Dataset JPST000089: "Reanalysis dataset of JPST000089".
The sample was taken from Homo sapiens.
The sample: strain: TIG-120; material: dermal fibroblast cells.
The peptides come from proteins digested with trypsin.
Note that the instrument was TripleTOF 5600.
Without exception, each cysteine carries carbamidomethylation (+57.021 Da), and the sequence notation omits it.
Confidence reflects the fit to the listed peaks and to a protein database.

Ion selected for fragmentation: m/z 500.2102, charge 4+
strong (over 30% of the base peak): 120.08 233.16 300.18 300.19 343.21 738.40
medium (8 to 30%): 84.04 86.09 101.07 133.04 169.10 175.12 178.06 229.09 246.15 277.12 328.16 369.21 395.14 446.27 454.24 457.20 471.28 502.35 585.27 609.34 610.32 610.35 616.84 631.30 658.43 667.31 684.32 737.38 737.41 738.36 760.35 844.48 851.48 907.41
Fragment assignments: 343.21 -> y3; 120.08 -> F immonium; 175.12 -> y1; 229.09 -> b2; 631.30 -> y5; 328.16 -> b3; 457.20 -> b4; 84.04 -> E-H2O immonium; 454.24 -> y4-NH3; 907.41 -> y7; 760.35 -> y6; 585.27 -> b5; 667.31 -> b6-NH3; 471.28 -> y4; 684.32 -> b6; 246.15 -> y2
Top hit: NNVEQVCCSFECQPAR (prob. 99%)
Precursor mass error: -3.6 ppm
Intensity explained: 39%
Protein: Collagen alpha-1(VI) chain (COL6A1, P12109)
Taxon: Homo sapiens
Residues the ladder does not order: C7-S9